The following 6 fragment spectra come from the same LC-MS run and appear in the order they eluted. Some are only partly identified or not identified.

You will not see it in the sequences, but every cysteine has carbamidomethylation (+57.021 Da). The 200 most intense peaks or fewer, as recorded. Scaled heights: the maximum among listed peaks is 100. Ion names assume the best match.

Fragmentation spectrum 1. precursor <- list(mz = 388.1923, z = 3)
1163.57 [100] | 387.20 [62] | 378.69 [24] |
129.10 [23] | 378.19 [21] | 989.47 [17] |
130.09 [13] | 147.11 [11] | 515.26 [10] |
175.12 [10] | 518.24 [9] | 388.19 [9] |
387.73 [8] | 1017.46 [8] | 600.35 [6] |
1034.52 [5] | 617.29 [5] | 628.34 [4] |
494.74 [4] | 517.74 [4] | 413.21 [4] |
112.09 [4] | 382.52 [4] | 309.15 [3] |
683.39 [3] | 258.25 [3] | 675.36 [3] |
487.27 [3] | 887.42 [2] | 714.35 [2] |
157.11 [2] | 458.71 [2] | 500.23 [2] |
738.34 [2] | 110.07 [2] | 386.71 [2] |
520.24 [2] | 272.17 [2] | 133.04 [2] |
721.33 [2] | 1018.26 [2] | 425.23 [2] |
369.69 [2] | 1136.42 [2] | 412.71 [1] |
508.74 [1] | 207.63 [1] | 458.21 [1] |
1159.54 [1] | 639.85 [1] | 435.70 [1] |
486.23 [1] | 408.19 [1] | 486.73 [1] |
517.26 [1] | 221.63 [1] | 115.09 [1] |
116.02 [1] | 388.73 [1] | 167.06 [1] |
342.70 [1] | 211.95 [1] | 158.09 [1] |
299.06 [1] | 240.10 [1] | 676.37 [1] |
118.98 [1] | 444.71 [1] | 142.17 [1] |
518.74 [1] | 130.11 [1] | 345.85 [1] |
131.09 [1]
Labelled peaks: 112.09 = immonium R-NH3, 129.10 = y1-H2O, 130.09 = y1-NH3, 130.11 = y1-H2O 13C, 131.09 = y1-NH3 13C, 133.04 = immonium C(cam), 147.11 = y1, 221.63 = b3²⁺, 369.69 = b6-NH3²⁺, 378.19 = b6²⁺, 382.52 = precursor-NH3³⁺, 388.19 = precursor³⁺, 408.19 = y3, 425.23 = b3-NH3, 458.21 = b7²⁺, 500.23 = b8-NH3²⁺, 508.74 = b8²⁺, 517.26 = y8²⁺, 721.33 = y6
Assignment: ERRPTDCTK
Confidence in the match: 99%
Modified residues: only the fixed ones; Matched intensity: 23%; Backbone bonds with an ion: 5 of 8; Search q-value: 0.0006

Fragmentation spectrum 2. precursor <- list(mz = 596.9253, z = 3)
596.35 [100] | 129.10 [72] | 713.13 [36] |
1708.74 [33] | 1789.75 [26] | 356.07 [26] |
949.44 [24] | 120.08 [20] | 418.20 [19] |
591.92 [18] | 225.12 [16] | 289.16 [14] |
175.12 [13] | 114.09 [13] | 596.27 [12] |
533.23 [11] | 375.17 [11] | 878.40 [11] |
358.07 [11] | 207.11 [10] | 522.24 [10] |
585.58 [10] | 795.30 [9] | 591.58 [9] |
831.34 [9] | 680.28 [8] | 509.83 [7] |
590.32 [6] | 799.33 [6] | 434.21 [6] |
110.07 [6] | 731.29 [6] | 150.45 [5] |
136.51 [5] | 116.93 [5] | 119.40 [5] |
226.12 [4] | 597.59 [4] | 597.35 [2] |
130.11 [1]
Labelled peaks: 120.08 = immonium F, 175.12 = y1, 289.16 = y2, 375.17 = b3, 418.20 = y3, 533.23 = y4, 680.28 = y5, 731.29 = y6-CH4SO, 795.30 = y6
Assignment: KMDKFETNDM[+15.9949]DENR
Confidence in the match: 99%
Modified residues: oxidation on M10; Matched intensity: 18%; Backbone bonds with an ion: 7 of 13; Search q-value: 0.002

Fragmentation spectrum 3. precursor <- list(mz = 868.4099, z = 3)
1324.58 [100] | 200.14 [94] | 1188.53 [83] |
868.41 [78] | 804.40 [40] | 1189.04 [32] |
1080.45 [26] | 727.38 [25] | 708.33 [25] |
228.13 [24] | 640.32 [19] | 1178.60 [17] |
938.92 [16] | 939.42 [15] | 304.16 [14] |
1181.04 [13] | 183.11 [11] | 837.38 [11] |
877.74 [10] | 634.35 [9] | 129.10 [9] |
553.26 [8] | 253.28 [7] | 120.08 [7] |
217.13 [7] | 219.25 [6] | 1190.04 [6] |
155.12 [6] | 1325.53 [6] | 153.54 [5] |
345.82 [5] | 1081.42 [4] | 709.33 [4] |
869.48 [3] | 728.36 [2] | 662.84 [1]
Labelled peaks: 120.08 = immonium F, 200.14 = a2, 228.13 = b2, 304.16 = y2, 553.26 = b5-H2O, 640.32 = b12²⁺, 708.33 = y5, 709.33 = y5 13C, 727.38 = b6, 837.38 = y6, 868.41 = precursor³⁺, 938.92 = y16²⁺, 939.42 = y16²⁺ 13C, 1080.45 = y8, 1178.60 = b11, 1188.53 = y20²⁺, 1189.04 = y20²⁺ 13C, 1324.58 = y10
Assignment: NINQTRPPAADTPFDQEQFEER
Confidence in the match: 90%
Modified residues: none; Matched intensity: 80%; Backbone bonds with an ion: 8 of 21; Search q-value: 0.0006

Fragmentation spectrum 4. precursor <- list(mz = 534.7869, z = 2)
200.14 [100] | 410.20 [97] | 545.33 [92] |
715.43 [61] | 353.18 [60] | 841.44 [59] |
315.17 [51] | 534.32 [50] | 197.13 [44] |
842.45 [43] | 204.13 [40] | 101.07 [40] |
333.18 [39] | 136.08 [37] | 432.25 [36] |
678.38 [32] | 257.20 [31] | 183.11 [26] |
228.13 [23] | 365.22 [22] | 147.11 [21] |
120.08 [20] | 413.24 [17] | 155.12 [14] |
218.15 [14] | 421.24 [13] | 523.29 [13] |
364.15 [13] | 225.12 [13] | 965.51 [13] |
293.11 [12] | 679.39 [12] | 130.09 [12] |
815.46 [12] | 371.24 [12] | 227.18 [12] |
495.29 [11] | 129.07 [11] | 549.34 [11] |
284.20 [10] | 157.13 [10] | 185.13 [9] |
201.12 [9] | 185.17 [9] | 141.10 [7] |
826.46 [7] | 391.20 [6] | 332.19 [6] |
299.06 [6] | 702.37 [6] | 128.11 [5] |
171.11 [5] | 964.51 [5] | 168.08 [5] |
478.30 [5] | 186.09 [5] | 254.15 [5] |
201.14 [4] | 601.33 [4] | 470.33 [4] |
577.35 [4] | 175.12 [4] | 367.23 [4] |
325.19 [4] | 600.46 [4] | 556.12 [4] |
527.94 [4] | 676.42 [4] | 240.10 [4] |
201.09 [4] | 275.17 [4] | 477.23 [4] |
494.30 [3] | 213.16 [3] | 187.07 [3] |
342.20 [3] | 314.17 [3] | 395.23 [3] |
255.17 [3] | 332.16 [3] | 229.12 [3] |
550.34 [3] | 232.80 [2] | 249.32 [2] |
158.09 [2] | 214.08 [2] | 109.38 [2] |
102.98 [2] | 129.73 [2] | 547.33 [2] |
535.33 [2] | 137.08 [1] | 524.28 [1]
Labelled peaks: 120.08 = immonium F, 130.09 = y1-NH3, 136.08 = immonium Y, 137.08 = immonium Y 13C, 147.11 = y1, 200.14 = a2, 201.12 = y2-NH3, 201.14 = a2 13C, 218.15 = y2, 228.13 = b2, 275.17 = y5²⁺, 314.17 = internal-EAL, 332.19 = internal-ALF, 364.15 = internal-YEA, 365.22 = y3, 391.20 = b3, 478.30 = y4, 549.34 = y5, 550.34 = y5 13C, 678.38 = y6, 679.39 = y6 13C, 841.44 = y7, 842.45 = y7 13C
Assignment: NLYEALFAK
Confidence in the match: 90%
Modified residues: none; Matched intensity: 31%; Backbone bonds with an ion: 7 of 8; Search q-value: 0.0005

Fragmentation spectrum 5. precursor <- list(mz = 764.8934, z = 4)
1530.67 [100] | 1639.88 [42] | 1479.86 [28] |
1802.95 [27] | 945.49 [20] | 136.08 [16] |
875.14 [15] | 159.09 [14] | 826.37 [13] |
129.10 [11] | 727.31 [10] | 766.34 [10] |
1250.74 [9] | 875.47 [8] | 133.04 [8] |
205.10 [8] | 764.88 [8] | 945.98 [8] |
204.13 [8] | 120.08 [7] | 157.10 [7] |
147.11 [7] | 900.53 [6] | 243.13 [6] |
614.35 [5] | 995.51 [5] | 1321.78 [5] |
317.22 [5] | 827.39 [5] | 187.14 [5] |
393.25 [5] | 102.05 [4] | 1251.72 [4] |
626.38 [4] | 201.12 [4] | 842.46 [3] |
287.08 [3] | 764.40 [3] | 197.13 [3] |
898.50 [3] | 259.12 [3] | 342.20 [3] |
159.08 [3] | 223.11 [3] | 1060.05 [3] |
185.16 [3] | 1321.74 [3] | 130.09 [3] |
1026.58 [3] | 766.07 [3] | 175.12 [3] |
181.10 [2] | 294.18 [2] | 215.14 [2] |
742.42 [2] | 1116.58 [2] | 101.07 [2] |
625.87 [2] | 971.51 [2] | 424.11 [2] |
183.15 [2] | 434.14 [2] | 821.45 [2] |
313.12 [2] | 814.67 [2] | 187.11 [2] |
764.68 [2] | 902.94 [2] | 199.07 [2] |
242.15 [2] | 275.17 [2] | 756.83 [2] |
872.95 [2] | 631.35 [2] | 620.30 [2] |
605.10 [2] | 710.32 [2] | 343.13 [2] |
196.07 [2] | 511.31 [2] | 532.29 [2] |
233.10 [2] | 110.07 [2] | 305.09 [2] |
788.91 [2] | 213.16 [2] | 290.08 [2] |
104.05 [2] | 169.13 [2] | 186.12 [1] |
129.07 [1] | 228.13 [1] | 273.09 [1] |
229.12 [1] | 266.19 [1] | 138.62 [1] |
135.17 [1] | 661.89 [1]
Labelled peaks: 102.05 = immonium E, 129.10 = y1-H2O, 130.09 = y1-NH3, 133.04 = immonium C(cam), 136.08 = immonium Y, 147.11 = y1, 159.08 = internal-GT, 169.13 = internal-PV-CO, 185.16 = internal-VL-CO, 186.12 = y2-H2O, 187.11 = y2-NH3, 197.13 = internal-PV, 201.12 = internal-EV-CO, 204.13 = y2, 213.16 = internal-VL, 215.14 = internal-LE-CO, 229.12 = internal-EV, 243.13 = internal-LE, 287.08 = b3-H2O, 290.08 = internal-CE, 294.18 = internal-PPV, 305.09 = b3, 317.22 = y3, 342.20 = internal-VLE, 393.25 = internal-PPVV, 434.14 = b4, 625.87 = y11²⁺, 727.31 = b7, 826.37 = b8, 875.14 = y24³⁺, 875.47 = y24³⁺ 13C, 945.49 = y17²⁺, 1250.74 = y11, 1321.78 = y12, 1479.86 = y14, 1639.88 = y15, 1802.95 = y16
Assignment: GSCEPPVVLEVSYCGTAPEDRPILLLGK
Confidence in the match: 99%
Modified residues: only the fixed ones; Matched intensity: 50%; Backbone bonds with an ion: 13 of 27; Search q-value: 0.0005

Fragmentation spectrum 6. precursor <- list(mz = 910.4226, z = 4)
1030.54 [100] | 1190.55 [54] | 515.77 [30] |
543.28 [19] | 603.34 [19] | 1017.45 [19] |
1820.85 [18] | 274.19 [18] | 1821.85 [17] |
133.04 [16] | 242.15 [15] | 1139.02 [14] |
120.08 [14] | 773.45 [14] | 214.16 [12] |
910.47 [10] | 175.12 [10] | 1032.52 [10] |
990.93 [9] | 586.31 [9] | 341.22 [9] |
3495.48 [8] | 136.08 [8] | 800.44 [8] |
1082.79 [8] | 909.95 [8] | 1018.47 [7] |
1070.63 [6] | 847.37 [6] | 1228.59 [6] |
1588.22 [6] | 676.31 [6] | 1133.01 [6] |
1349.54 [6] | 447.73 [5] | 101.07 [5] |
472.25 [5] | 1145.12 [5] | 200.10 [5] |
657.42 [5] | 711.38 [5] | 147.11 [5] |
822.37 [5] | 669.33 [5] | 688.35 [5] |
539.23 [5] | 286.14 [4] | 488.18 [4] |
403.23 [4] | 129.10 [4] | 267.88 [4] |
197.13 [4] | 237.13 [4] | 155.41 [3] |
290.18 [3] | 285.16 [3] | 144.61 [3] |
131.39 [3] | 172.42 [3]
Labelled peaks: 101.07 = immonium Q, 120.08 = immonium F, 133.04 = immonium C(cam), 175.12 = y1, 200.10 = internal-AQ, 242.15 = internal-AAV, 274.19 = y2, 403.23 = y3, 472.25 = b4, 515.77 = y9²⁺, 543.28 = b5, 586.31 = y5-NH3, 603.34 = y5, 676.31 = internal-PTMFAQ, 711.38 = b7, 773.45 = y7, 1017.45 = b19-NH3²⁺, 1030.54 = y9, 1133.01 = b21²⁺, 1190.55 = y10
Assignment: RLSDAPANCM[+15.9949]TPTMFAQAAVDALCPCGITVEVR
Confidence in the match: 60%
Next best: RLSDAPANCMTPTM[+15.9949]FAQAAVDALCPCGITVEVR (30%)

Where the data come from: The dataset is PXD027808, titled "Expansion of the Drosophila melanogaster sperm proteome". Source species: Drosophila melanogaster. Proteomic analysis of sperm isolated from seminal vesicles of Drosophila melanogaster males to expand the sperm proteome. Sperm came from 7-day-old virgin and mated males, about 300 males pooled per replicate, with two biological replicates per condition planned. Sperm in LDS buffer with reducing agent, 1D SDS-PAGE, in-gel trypsin digestion; nano C18 EASY-spray column, 120 min acetonitrile gradient; Q Exactive, data-dependent Top 20 MS/MS. Recorded for this sample: strain: w1118; material: sperm from seminal vesicles; time: 7 days old; medium: cornmeal medium. The proteins underwent trypsin digestion. Instrument for these spectra: Q Exactive.